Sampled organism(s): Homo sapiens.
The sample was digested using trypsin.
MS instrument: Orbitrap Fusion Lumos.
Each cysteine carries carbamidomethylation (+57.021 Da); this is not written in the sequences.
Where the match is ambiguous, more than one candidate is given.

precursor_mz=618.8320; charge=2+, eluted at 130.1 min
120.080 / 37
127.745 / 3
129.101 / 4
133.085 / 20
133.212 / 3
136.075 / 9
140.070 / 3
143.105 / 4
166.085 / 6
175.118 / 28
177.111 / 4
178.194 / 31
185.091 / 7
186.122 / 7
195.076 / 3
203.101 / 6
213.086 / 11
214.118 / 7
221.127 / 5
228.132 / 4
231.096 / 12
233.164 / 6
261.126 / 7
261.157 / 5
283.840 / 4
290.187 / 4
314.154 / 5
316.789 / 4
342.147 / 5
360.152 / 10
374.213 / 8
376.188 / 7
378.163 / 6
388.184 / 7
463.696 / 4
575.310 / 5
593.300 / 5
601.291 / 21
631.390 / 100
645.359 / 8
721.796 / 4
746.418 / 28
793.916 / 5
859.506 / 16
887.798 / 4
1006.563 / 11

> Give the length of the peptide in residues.
The peptide is 10 residues long.

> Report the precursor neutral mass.
The m/z less the proton mass (1.00728), all multiplied by 2, is 1235.649 Da.

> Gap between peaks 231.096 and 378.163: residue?
A residue mass of 147.068, that of phenylalanine (F), matches the observed gap of 147.067.

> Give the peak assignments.
y1 175.118 | y5 631.390 | y6 746.418 | y7 859.506 | y8 1006.563 | b2 231.096 | b3 378.163 | b2-H2O 213.086 | b3-H2O 360.152 | a2 203.101 | internal-FL-CO 233.164 | internal-FL 261.157 | immonium F 120.080

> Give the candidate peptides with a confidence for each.
ETFLDPFVLR (99%)

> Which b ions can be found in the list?
b2 and b3.